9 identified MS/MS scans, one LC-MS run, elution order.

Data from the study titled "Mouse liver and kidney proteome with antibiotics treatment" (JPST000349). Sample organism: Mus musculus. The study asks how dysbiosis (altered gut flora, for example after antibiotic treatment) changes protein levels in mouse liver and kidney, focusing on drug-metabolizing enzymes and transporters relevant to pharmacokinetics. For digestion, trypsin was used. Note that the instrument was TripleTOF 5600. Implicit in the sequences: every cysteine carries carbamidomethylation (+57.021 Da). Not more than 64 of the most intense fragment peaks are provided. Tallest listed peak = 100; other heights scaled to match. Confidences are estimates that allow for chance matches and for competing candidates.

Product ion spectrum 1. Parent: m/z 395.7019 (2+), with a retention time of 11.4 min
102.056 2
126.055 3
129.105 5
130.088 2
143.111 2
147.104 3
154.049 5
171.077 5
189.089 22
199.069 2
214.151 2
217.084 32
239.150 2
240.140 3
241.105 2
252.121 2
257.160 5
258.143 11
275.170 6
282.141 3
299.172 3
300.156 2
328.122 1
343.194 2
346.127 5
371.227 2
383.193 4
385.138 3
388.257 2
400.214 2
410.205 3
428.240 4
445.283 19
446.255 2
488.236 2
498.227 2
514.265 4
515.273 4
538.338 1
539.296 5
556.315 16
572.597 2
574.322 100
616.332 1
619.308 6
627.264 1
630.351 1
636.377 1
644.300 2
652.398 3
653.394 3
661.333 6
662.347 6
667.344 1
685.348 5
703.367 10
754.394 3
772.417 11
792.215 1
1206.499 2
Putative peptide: SEEGLQK [99%]
Mods: none; Cleavages seen: 6 of 6; Observed mass: 789.389 Da
Interpreted peaks: y2 = 275.17 | y3 = 388.26 | y4 = 445.28 | y5 = 574.32 | y6 = 703.37 | b2 = 217.08 | b3 = 346.13 | b6 = 644.30 | y1-NH3 = 130.09 | y2-NH3 = 258.14 | y3-NH3 = 371.23 | y5-H2O = 556.32 | y6-H2O = 685.35 | b2-H2O = 199.07 | b3-H2O = 328.12 | b4-H2O = 385.14 | b5-H2O = 498.23 | b6-NH3 = 627.26 | a2 = 189.09 | internal-GLQ = 299.17 | internal-EGL = 300.16 | imm(E) = 102.06

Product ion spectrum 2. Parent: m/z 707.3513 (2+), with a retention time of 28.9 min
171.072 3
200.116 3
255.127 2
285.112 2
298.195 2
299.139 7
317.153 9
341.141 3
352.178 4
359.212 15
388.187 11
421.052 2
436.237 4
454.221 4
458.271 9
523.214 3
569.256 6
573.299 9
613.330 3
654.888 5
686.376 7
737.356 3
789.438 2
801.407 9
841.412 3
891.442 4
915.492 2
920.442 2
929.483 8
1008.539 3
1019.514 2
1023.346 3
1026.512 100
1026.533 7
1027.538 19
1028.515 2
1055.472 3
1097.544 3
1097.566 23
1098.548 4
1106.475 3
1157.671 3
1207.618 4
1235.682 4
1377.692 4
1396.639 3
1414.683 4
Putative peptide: STQAPQDIDVSPR [99%]
Mods: none; Cleavages seen: 7 of 12; Observed mass: 1412.688 Da
Interpreted peaks: y4 = 458.27 | y5 = 573.30 | y6 = 686.38 | y7 = 801.41 | y8 = 929.48 | y9 = 1026.51 | y10 = 1097.57 | b4 = 388.19 | b8 = 841.41 | y11-H2O = 1207.62 | b3-H2O = 299.14 | internal-PQDID = 569.26

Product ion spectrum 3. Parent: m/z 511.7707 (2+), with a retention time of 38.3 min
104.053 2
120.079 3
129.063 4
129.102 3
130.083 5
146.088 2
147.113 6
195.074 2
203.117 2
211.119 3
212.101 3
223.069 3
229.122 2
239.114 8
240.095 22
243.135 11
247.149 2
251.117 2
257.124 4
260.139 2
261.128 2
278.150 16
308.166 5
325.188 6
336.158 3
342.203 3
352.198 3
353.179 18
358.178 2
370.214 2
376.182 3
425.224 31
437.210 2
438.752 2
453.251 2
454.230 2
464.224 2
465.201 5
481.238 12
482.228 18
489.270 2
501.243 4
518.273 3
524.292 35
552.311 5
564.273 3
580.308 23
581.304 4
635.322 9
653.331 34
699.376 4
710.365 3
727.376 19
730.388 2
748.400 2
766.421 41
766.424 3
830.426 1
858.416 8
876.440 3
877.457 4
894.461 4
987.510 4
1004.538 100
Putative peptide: QQLEVFMK [99%]
Mods: none; Cleavages seen: 7 of 7; Observed mass: 1021.527 Da
Interpreted peaks: y1 = 147.11 | y2 = 278.15 | y3 = 425.22 | y4 = 524.29 | y5 = 653.33 | y6 = 766.42 | y7 = 894.46 | b2 = 257.12 | b3 = 370.21 | b7 = 876.44 | y1-H2O = 129.10 | y2-NH3 = 261.13 | y5-H2O = 635.32 | y6-H2O = 748.40 | y7-NH3 = 877.46 | b2-H2O = 239.11 | b2-NH3 = 240.10 | b3-H2O = 352.20 | b3-NH3 = 353.18 | b4-H2O = 481.24 | b4-NH3 = 482.23 | b5-H2O = 580.31 | b5-NH3 = 581.30 | b6-H2O = 727.38 | b7-H2O = 858.42 | internal-LE = 243.14 | internal-LEV = 342.20 | internal-LEVF = 489.27 | imm(M) = 104.05 | imm(F) = 120.08

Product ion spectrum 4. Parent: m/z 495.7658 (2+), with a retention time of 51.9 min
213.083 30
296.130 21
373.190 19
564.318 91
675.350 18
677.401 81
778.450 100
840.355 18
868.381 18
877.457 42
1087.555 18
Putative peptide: DPTLEFLR [90%]
Mods: none; Cleavages seen: 3 of 7; Observed mass: 989.517 Da
Interpreted peaks: y4 = 564.32 | y5 = 677.40 | y6 = 778.45 | b2 = 213.08

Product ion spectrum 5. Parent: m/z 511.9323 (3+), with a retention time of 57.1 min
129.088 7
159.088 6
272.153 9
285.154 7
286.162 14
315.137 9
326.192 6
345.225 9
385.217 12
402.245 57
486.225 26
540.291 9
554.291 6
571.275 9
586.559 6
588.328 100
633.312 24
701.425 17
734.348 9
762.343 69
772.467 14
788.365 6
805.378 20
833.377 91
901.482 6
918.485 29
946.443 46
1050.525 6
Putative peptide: RDVDFEAIWGAVR [99%]
Mods: none; Cleavages seen: 7 of 12; Observed mass: 1532.775 Da
Interpreted peaks: y3 = 345.23 | y4 = 402.25 | y5 = 588.33 | y8 = 901.48 | b4 = 486.23 | b6 = 762.34 | b7 = 833.38 | y4-NH3 = 385.22 | a6 = 734.35 | a7 = 805.38

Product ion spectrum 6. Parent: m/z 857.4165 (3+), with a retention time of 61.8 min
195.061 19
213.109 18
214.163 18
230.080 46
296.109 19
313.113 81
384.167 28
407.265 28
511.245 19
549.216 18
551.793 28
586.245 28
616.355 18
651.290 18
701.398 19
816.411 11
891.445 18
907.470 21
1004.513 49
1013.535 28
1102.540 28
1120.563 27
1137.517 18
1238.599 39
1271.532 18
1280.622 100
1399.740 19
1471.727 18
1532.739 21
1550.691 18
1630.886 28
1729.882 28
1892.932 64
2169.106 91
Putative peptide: DNTAYLYVVNHPNMDSTVEIFK [90%]
Mods: none; Cleavages seen: 7 of 21; Observed mass: 2569.228 Da
Interpreted peaks: y3 = 407.27 | y11 = 1280.62 | y15 = 1729.88 | y16 = 1892.93 | y18 = 2169.11 | y19^2+ = 1120.56 | b2 = 230.08 | b3-H2O = 313.11

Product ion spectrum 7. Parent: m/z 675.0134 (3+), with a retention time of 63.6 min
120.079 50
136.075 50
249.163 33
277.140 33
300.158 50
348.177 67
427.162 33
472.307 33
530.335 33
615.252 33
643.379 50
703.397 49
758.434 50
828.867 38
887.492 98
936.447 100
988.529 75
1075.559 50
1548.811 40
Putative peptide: YIALDGDSLSTEDLVNLGK [90%]
Mods: none; Cleavages seen: 5 of 18; Observed mass: 2022.018 Da
Interpreted peaks: y5 = 530.34 | y7 = 758.43 | y8 = 887.49 | y9 = 988.53 | y10 = 1075.56 | a2 = 249.16 | imm(Y) = 136.08

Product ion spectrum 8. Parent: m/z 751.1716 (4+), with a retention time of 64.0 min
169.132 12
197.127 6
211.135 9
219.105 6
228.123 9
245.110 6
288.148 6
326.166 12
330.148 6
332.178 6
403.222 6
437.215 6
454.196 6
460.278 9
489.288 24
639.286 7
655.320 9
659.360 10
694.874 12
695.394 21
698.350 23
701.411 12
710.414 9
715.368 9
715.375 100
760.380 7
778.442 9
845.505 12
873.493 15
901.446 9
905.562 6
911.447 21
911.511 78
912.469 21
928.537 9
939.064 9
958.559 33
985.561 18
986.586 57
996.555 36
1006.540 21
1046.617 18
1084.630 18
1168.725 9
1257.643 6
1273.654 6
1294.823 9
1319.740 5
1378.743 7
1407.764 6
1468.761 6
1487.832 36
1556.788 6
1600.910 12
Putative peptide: RLTLPEYLPPHAVIYIDVPVPEVQSR [90%]
Mods: none; Cleavages seen: 10 of 25; Observed mass: 3000.657 Da
Interpreted peaks: y6 = 715.38 | y8 = 911.51 | b6 = 710.41 | b7 = 873.49 | b8 = 986.59 | b11^2+ = 659.36 | b12^2+ = 694.87 | b13 = 1487.83 | b14 = 1600.91 | b17^2+ = 996.56 | y6-NH3 = 698.35 | internal-VP-CO = 169.13 | internal-VP = 197.13

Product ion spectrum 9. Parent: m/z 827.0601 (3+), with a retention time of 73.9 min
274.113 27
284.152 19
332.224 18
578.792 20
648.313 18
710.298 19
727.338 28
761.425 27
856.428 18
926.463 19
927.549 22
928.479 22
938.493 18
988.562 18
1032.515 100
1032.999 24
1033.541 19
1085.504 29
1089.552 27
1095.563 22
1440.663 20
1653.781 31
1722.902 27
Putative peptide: DWNPDEPRDFIDAFLIEMQK [90%]
Mods: none; Cleavages seen: 5 of 19; Observed mass: 2478.158 Da
Interpreted peaks: y6 = 761.43 | y14 = 1722.90 | y15^2+ = 926.46 | y17^2+ = 1032.52 | y18^2+ = 1089.55